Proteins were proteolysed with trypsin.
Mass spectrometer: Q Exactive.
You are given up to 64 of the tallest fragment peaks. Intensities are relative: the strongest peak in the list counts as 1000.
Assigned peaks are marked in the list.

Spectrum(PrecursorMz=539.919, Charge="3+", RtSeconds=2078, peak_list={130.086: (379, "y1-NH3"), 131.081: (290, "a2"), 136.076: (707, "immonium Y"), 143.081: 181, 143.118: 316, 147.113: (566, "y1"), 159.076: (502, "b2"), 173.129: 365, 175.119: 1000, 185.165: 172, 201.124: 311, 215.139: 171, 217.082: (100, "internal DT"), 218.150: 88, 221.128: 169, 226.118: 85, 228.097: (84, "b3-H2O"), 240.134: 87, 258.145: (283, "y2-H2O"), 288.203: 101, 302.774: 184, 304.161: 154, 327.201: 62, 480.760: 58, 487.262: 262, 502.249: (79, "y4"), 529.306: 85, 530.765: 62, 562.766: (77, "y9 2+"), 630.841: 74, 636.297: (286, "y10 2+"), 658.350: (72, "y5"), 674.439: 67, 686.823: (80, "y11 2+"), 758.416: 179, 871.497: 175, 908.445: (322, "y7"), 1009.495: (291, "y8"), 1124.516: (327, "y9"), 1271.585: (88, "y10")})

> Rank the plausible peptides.
TGSTFDTSYRPEEK
Estimated probability: 99%
Other contenders: -